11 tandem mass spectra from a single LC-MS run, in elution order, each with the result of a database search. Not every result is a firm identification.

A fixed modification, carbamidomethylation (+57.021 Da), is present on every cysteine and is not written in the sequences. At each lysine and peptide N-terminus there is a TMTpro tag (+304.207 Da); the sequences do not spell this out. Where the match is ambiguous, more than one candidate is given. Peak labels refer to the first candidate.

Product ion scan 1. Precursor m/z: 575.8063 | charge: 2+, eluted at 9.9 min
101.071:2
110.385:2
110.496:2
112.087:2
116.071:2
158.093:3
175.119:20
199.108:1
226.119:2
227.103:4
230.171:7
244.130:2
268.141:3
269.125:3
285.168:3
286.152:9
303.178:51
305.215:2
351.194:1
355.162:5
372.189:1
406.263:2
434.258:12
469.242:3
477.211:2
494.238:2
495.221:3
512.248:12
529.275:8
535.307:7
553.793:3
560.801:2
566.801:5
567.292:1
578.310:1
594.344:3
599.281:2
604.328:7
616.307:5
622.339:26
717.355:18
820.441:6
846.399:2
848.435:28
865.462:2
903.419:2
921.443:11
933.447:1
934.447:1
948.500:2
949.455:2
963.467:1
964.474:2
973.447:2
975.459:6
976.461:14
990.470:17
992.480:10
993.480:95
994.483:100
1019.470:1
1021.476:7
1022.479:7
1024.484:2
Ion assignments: y1 +R = 175.12 | y2 +Q = 303.18 | y4 +PE = 529.28 | y5 +S = 616.31 | y6 +T = 717.36 | b1 +E = 434.26 | b2 +T = 535.31 | b3 +S = 622.34 | b5 +PE = 848.44 | y1-NH3 = 158.09 | y2-H2O = 285.17 | y2-NH3 = 286.15 | y4-NH3 = 512.25 | y5-NH3 = 599.28 | b3-H2O = 604.33 | a1 = 406.26 | a3 = 594.34 | a5 = 820.44 | parent-H2O 2+ = 566.80 | parent-NH3 2+ = 567.29 | int. PEQ = 355.16 | Q immonium = 101.07 | R-NH3 immonium = 112.09 | tag ion = 305.22
Candidate sequences:
1. ETSPEQR - 0.99
Mods: only the fixed ones

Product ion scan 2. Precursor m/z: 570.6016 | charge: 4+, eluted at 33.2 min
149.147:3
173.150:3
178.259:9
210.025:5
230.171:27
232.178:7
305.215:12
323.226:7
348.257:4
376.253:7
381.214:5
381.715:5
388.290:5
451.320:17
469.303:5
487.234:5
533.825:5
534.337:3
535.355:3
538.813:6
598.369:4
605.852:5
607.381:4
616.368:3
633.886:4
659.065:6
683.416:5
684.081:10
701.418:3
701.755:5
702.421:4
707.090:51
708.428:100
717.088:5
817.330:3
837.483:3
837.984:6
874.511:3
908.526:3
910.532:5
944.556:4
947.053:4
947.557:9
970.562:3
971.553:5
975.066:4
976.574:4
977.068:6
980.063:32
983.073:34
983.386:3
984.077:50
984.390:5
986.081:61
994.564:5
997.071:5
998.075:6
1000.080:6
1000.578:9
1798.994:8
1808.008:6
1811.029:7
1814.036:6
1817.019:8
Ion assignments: y1 +K = 451.32 | y3 2+ +WK = 535.36 | y5 2+ +GS = 607.38 | b1 +A = 376.25 | b3 2+ +KE = 469.30 | b4 2+ +E = 533.83 | b6 2+ +GS = 605.85 | a1 = 348.26 | tag ion = 305.22
Candidate sequences:
1. AKEEGSWKK - 0.90
Mods: only the fixed ones

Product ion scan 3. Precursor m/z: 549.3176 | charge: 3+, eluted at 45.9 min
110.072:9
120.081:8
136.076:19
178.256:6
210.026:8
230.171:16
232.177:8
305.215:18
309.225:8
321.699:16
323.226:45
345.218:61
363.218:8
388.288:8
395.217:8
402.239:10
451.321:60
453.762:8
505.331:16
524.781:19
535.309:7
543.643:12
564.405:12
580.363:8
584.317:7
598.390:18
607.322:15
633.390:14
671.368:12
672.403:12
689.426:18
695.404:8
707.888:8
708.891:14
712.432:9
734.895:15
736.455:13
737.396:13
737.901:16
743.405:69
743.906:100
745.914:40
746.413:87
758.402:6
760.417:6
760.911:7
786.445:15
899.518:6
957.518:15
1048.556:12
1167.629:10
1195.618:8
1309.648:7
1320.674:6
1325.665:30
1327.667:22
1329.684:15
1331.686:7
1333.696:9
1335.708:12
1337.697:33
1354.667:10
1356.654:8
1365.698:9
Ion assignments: y1 +K = 451.32 | y2 +F = 598.39 | y3 +N = 712.43 | y5 +NM = 957.52 | b3 +RLD = 689.43 | b3 2+ = 345.22 | b4 2+ +N = 402.24 | b6 +MN = 1048.56 | b6 2+ = 524.78 | b7 +F = 1195.62 | y3-NH3 = 695.40 | y7-H2O 2+ = 584.32 | b3-NH3 = 672.40 | b4-NH3 = 786.45 | a7 = 1167.63 | parent-NH3 3+ = 543.64 | F immonium = 120.08 | tag ion = 305.22
Candidate sequences:
1. RLDNMNFK - 0.99
Mods: only the fixed ones

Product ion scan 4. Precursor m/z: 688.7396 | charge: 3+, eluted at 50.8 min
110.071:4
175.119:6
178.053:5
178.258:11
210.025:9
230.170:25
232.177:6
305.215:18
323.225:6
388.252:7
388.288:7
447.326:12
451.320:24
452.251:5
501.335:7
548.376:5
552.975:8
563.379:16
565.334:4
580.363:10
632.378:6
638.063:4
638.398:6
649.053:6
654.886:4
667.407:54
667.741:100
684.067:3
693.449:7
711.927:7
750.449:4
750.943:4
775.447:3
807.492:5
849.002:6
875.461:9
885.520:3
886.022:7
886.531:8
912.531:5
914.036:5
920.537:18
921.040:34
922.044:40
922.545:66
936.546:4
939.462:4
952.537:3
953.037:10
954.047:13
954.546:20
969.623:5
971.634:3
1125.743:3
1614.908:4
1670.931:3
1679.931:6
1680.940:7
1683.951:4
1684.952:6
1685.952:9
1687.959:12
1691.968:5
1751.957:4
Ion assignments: y1 +K = 451.32 | y2 +E = 580.36 | y3 +L = 693.45 | y4 +K = 1125.74 | y4 2+ = 563.38 | y7 2+ +MQD = 750.45 | b1 +M[Oxidation] = 452.25 | b2 +I = 565.33 | b5 +MQD = 939.46 | b2-CH4SO = 501.34 | b3-CH4SO = 632.38 | b5-CH4SO = 875.46 | parent-CH4SO 3+ = 667.41 | tag ion = 305.22 | parent-CH4SO 3+ iso1 = 667.74
Candidate sequences:
1. M[Oxidation]IMQDKLEK - 0.90
Mods: oxidation on M1

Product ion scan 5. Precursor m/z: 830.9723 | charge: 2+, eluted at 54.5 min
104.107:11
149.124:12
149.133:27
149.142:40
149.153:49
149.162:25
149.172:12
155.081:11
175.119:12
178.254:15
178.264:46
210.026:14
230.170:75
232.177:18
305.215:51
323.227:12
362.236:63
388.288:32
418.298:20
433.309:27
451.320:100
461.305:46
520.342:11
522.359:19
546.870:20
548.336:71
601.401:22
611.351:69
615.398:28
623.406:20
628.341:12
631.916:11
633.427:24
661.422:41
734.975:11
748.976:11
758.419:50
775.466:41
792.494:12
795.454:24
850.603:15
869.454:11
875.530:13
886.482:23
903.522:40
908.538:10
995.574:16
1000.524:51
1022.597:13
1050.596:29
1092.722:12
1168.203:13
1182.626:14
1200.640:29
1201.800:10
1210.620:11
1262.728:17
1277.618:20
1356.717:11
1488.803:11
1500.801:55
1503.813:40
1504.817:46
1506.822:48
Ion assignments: y1 +K = 451.32 | y2 +C = 611.35 | y3 +F = 758.42 | y4 +Q = 886.48 | y5 +N = 1000.52 | y7 +SI = 1200.64 | b1 +G = 362.24 | b2 +V = 461.31 | b3 +S = 548.34 | b4 +I = 661.42 | b5 +N = 775.47 | b6 +Q = 903.52 | b7 +F = 1050.60 | b8 +C = 1210.62 | y4-NH3 = 869.45 | y7-H2O = 1182.63 | a2 = 433.31 | a3 = 520.34 | a4 = 633.43 | a6 = 875.53 | a7 = 1022.60 | tag ion = 305.22
Candidate sequences:
1. GVSINQFCK - 0.99
Mods: only the fixed ones
Likely co-fragmented peptide: IKIEHPGLSIGDTAK (3+, m/z 831.18): y2 = 522.36 | y3 = 623.41 | y5 = 795.45 | b2 = 850.60 | y6 = 908.54 | y7 = 995.57 | b4 = 1092.72 | y10 = 1262.73

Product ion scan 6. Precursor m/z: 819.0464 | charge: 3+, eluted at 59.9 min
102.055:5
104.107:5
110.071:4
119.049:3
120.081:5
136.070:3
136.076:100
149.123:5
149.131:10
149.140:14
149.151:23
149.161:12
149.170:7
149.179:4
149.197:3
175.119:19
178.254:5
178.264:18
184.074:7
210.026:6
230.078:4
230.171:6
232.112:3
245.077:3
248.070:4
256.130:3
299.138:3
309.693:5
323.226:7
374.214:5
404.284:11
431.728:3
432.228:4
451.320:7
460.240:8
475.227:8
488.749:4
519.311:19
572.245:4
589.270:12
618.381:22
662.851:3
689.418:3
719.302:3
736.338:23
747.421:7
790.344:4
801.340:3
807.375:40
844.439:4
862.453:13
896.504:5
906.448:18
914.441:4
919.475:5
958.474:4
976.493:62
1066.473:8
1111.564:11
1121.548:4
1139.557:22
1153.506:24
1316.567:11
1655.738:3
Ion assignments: y1 +R = 175.12 | y4 +GQD = 475.23 | y5 +N = 589.27 | y6 +F = 736.34 | y7 +A = 807.38 | y8 +V = 906.45 | y9 +C = 1066.47 | y10 +S = 1153.51 | y11 +Y = 1316.57 | b1 +V = 404.28 | b2 +D = 519.31 | b3 +V = 618.38 | b4 +E = 747.42 | b5 +D = 862.45 | b6 +G = 919.48 | b7 +G = 976.49 | b8 +Y = 1139.56 | y5-NH3 = 572.25 | y7-NH3 = 790.34 | b5-H2O = 844.44 | b7-H2O = 958.47 | b8-H2O = 1121.55 | a8 = 1111.56 | int. DGG = 230.08 | int. ED = 245.08 | int. SC = 248.07 | int. VAFN = 432.23 | E immonium = 102.06 | F immonium = 120.08 | Y immonium = 136.08
Candidate sequences:
1. VDVEDGGYYSCVAFNGQDR - 0.99
Mods: only the fixed ones

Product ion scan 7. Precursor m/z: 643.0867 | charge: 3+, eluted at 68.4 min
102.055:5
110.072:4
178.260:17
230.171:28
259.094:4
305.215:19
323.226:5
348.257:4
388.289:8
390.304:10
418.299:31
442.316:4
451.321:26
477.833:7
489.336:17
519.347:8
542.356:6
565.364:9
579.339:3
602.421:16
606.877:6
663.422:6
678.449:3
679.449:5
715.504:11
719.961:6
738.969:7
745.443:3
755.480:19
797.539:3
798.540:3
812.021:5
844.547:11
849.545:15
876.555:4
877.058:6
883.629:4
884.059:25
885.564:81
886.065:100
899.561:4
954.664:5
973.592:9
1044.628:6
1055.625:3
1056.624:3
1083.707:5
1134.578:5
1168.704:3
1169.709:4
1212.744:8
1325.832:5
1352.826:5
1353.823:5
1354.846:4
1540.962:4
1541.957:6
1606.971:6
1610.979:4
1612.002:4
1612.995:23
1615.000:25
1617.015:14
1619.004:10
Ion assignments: y1 +K = 451.32 | y2 +K = 883.63 | y2 2+ = 442.32 | y3 +A = 954.66 | y3 2+ = 477.83 | y4 +E = 1083.71 | y4 2+ = 542.36 | y5 +E = 1212.74 | y5 2+ = 606.88 | y6 +L = 1325.83 | y6 2+ = 663.42 | y7 2+ +L = 719.96 | y8 2+ +A = 755.48 | b1 +I = 418.30 | b2 +A = 489.34 | b3 +L = 602.42 | b4 +L = 715.50 | b5 +E = 844.55 | b6 +E = 973.59 | b7 +A = 1044.63 | b8 2+ +K = 738.97 | a1 = 390.30 | E immonium = 102.06 | tag ion = 305.22
Candidate sequences:
1. IALLEEAKK - 0.99
Mods: only the fixed ones

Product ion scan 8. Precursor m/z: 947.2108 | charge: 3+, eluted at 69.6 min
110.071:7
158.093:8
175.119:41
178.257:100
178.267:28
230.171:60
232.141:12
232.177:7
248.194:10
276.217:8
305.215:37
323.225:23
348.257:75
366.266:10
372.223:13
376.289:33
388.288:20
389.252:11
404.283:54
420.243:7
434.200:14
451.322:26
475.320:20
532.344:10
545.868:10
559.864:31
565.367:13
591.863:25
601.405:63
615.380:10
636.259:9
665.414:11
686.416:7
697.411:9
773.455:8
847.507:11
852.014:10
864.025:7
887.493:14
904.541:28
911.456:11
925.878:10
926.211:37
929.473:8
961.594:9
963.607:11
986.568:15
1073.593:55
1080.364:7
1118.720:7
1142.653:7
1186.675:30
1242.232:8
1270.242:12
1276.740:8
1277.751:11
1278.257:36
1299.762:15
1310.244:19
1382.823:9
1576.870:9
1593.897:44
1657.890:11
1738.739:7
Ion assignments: y1 +R = 175.12 | y3 +TI = 389.25 | y5 +LV = 601.41 | y7 +GD = 773.46 | y8 +N = 887.49 | y9 +V = 986.57 | y10 +S = 1073.59 | y11 +I = 1186.68 | y12 +I = 1299.76 | y15 +PNM[Oxidation] = 1657.89 | b1 +V = 404.28 | b2 +A = 475.32 | b3 +G = 532.34 | b6 2+ +M[Oxidation]AK = 591.86 | b8 2+ +PN = 697.41 | y1-NH3 = 158.09 | y3-NH3 = 372.22 | y15-CH4SO = 1593.90 | b4-CH4SO = 615.38 | b5-CH4SO = 686.42 | b6-CH4SO = 1118.72 | a1 = 376.29 | parent-CH4SO 3+ = 925.88 | tag ion = 305.22
Candidate sequences:
1. VAGM[Oxidation]AKPNM[Oxidation]IISVNGDLVTIR - 0.99
Mods: oxidation on M4 and oxidation on M9

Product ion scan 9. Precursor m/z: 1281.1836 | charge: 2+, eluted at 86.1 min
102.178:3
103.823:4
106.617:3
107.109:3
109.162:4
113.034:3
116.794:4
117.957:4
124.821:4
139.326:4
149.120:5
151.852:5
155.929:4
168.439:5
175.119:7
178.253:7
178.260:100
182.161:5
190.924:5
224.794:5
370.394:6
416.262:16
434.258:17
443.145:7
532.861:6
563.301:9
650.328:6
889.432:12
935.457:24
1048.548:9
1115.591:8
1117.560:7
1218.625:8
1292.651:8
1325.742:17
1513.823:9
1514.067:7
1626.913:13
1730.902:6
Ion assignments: y1 +R = 175.12 | y3 +QI = 416.26 | y7 = 889.43 | y9 +LI = 1115.59 | y11 +PI = 1325.74 | y13 +ST = 1513.82 | y14 +L = 1626.91 | b1 +E = 434.26 | b2 +E = 563.30 | b3 +S = 650.33 | b6 +GLD = 935.46 | b7 +L = 1048.55 | b8-H2O = 1117.56 | b9-H2O = 1218.63
Candidate sequences:
1. EESGLDLSTPILITEQDQIR - 0.99
Mods: only the fixed ones

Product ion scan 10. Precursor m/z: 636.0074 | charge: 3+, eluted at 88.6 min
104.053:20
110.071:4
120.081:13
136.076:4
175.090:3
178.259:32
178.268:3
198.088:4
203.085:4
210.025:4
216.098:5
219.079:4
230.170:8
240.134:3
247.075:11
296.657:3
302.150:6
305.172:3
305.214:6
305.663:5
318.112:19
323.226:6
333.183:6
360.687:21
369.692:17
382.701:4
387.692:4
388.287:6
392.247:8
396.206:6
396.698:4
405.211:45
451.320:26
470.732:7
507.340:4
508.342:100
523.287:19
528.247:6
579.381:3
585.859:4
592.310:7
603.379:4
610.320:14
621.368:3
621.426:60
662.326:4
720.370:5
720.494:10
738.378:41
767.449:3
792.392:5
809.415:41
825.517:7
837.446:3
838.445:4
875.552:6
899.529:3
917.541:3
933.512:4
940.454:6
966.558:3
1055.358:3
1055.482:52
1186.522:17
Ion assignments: y1 +K = 451.32 | y2 +G = 508.34 | y3 +L = 621.43 | y4 +V = 720.49 | y6 +DM = 966.56 | b1 +S = 392.25 | b2 +M = 523.29 | b3 +S = 610.32 | b4 +Q = 738.38 | b5 +A = 809.42 | b6 +M = 940.45 | b7 +D = 1055.48 | b8 +M = 1186.52 | b3-H2O = 592.31 | b4-H2O = 720.37 | b5-NH3 = 792.39 | int. AM-CO = 175.09 | int. SQ-H2O = 198.09 | int. AM = 203.09 | int. SQ = 216.10 | int. MS = 219.08 | int. MD = 247.08 | int. AMD = 318.11 | M immonium = 104.05 | tag ion = 305.21
Candidate sequences:
1. SMSQAMDMVLGK - 0.99
Mods: only the fixed ones

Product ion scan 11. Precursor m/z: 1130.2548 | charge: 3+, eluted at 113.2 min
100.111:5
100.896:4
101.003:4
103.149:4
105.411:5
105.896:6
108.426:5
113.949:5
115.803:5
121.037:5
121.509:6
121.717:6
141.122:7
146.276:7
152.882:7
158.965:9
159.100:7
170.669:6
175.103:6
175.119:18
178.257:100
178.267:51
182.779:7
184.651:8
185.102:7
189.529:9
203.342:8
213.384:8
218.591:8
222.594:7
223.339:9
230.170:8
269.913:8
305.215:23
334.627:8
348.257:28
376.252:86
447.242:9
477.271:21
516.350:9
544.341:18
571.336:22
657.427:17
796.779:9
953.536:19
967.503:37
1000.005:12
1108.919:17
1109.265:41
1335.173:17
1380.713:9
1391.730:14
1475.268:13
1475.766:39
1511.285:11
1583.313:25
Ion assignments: y1 +R = 175.12 | y4 +PLW = 571.34 | y7 +PER = 953.54 | y7 2+ = 477.27 | b1 +A = 376.25 | b3 +PA = 544.34 | b4 +L = 657.43 | a1 = 348.26 | a3 = 516.35 | parent-CH4SO 3+ = 1108.92 | tag ion = 305.22
Candidate sequences:
1. APALGGSFSGLEPM[Oxidation]GLLWAMEPERPLWR - 0.45
2. APALGGSFSGLEPMGLLWAM[Oxidation]EPERPLWR - 0.40

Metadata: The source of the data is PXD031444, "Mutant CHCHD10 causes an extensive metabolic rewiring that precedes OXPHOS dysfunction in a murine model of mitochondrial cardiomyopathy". Sample origin: Mus musculus. Digestion enzyme: trypsin. The peptide ions were fragmented by HCD; the mass spectrometer was Orbitrap Fusion Lumos.